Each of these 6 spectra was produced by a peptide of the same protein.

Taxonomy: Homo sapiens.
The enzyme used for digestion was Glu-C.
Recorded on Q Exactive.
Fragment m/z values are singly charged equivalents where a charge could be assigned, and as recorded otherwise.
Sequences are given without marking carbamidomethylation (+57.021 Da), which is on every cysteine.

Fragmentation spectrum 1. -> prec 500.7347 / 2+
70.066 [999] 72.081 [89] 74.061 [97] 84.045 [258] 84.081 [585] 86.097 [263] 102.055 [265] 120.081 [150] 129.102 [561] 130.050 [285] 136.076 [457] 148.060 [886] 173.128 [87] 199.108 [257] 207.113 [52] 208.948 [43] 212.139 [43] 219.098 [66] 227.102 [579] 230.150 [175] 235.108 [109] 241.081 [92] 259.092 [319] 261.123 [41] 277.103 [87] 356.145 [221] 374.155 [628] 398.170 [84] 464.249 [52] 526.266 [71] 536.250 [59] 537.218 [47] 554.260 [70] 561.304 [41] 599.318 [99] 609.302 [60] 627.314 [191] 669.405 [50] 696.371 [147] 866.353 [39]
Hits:
1. TKSFYPEE: confident
Fragment annotation:
imm. P 70.066
a1 74.061
imm. E-H2O 84.045
imm. K-NH3 84.081
imm. E 102.055
imm. F 120.081
y1-H2O 130.050
imm. Y 136.076
y1 148.060
PE-CO internal 199.108
SF-CO internal 207.113
b2-H2O 212.139
PE internal 227.102
b2 230.150
SF internal 235.108
y2-H2O 259.092
YP internal 261.123
y2 277.103
y3-H2O 356.145
y3 374.155
SFY internal 398.170
b4 464.249
KSFY internal 526.266
y4 537.218
a5 599.318
b5-H2O 609.302
b5 627.314

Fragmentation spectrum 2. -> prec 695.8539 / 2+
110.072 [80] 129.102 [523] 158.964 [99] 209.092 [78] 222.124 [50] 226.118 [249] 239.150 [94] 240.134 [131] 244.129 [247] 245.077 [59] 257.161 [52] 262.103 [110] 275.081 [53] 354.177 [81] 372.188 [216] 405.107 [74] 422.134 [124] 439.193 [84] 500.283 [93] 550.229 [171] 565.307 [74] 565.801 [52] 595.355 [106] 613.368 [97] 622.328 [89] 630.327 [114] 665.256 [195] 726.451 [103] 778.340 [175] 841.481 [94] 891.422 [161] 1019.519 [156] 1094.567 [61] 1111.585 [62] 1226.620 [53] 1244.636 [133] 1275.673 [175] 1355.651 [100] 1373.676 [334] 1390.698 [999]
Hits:
1. DKQKILDKCNE: confident
Fragment annotation:
b2-H2O 226.118
b2 244.129
y2-NH3 245.077
KQ internal 257.161
y2 262.103
CN internal 275.081
b3-H2O 354.177
b3 372.188
y3-NH3 405.107
y3 422.134
b4 500.283
y4 550.229
b9²⁺ 565.307
b5-H2O 595.355
b5 613.368
b10²⁺ 622.328
y5 665.256
b6 726.451
y6 778.340
b7 841.481
y7 891.422
y8 1019.519
b9-H2O 1111.585
b10-NH3 1226.620
y10 1275.673
parent 1390.698

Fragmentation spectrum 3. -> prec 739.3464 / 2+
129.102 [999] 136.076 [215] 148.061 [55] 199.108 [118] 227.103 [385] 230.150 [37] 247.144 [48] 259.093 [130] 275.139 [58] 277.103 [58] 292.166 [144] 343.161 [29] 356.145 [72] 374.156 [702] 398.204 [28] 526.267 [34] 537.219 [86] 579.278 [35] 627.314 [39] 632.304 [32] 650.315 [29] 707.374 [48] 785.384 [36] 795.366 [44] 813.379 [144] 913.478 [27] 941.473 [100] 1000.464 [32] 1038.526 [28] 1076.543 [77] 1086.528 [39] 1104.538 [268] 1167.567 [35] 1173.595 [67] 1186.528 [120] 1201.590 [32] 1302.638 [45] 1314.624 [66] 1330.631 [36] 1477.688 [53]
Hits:
1. YKGETKSFYPEE: confident
Fragment annotation:
imm. Y 136.076
y1 148.061
PE-CO internal 199.108
PE internal 227.103
TK internal 230.150
y2-H2O 259.093
b2-NH3 275.139
y2 277.103
b2 292.166
y3-H2O 356.145
y3 374.156
KSFY internal 526.267
y4 537.219
b5 579.278
b6 707.374
a8 913.478
b8 941.473
y8 1000.464
a9 1076.543
b9-H2O 1086.528
b9 1104.538
a10 1173.595
y10 1186.528
b10 1201.590
a11 1302.638
y11 1314.624
b11 1330.631
parent 1477.688

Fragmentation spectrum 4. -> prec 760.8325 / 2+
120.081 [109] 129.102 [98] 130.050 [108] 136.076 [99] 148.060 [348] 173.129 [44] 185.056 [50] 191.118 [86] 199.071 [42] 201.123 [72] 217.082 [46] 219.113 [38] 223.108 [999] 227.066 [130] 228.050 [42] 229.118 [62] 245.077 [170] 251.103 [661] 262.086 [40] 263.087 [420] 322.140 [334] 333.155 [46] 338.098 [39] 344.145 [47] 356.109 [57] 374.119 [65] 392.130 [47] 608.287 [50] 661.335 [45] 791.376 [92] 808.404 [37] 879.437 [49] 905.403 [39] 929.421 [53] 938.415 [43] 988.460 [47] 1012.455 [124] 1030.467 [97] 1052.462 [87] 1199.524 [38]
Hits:
1. SYAFNM(ox)KATVEDE: confident
Fragment annotation:
imm. F 120.081
y1-H2O 130.050
imm. Y 136.076
y1 148.060
TV-CO internal 173.129
AF-CO internal 191.118
TV internal 201.123
AF internal 219.113
a2 223.108
VE internal 229.118
y2-H2O 245.077
b2 251.103
NM(ox) internal 262.086
y2 263.087
b3 322.140
AFN internal 333.155
VED internal 344.145
y3-H2O 374.119
y3 392.130
y7 791.376
b8 929.421
y8 938.415
y9-CH4SO 988.460
b9-H2O 1012.455
b9 1030.467
y9 1052.462
y10 1199.524

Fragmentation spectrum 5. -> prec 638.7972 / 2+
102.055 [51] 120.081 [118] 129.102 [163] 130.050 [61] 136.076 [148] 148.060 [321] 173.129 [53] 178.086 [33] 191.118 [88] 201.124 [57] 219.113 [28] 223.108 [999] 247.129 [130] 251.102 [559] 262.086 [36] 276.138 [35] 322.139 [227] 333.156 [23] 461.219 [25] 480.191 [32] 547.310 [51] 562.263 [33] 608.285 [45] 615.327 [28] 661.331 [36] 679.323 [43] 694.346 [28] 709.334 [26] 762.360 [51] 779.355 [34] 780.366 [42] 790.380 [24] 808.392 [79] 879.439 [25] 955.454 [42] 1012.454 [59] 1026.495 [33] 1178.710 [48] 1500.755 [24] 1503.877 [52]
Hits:
1. SYAFNM(ox)KATVE: confident
Fragment annotation:
imm. E 102.055
imm. F 120.081
y1-H2O 130.050
imm. Y 136.076
y1 148.060
TV-CO internal 173.129
AF-CO internal 191.118
TV internal 201.124
AF internal 219.113
a2 223.108
y2 247.129
b2 251.102
NM(ox) internal 262.086
M(ox)K internal 276.138
b3 322.139
AFN internal 333.156
NM(ox)KA internal 461.219
AFNM(ox) internal 480.191
y5 547.310
y6 694.346
y7-H2O 790.380
y7 808.392
y8 955.454
b9-H2O 1012.454
y9 1026.495

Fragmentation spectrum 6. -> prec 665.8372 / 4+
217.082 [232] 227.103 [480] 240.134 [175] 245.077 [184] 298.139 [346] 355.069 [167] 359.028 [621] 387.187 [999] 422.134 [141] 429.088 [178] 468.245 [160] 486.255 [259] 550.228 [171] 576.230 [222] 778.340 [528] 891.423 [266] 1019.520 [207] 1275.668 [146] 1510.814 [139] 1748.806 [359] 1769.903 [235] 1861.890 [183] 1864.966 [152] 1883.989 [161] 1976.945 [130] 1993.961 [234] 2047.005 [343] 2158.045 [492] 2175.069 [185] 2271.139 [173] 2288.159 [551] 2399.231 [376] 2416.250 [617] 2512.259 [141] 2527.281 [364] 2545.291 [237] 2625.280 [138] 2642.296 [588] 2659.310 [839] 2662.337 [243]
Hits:
1. DEKLQGKINDEDKQKILDKCNE: confident
Fragment annotation:
a2 217.082
b2 245.077
y3 422.134
b4-H2O 468.245
b4 486.255
y4 550.228
y6 778.340
y7 891.423
y8 1019.520
y10 1275.668
y14 1748.806
b15 1769.903
y15 1861.890
b16-H2O 1864.966
y17 2047.005
y18-NH3 2158.045
y18 2175.069
y19-NH3 2271.139
y19 2288.159
b20 2399.231
y20 2416.250
y21-H2O 2527.281
y21 2545.291

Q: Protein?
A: Heat shock cognate 71 kDa protein (HSPA8, P11142).

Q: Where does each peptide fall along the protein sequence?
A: YKGETKSFYPEE (107-118), TKSFYPEE (111-118), SYAFNMKATVE (544-554), SYAFNMKATVEDE (544-556), DEKLQGKINDEDKQKILDKCNE (555-576), DKQKILDKCNE (566-576).

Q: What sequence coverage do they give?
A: The peptides include 45 of the 646 residues of the protein (7%).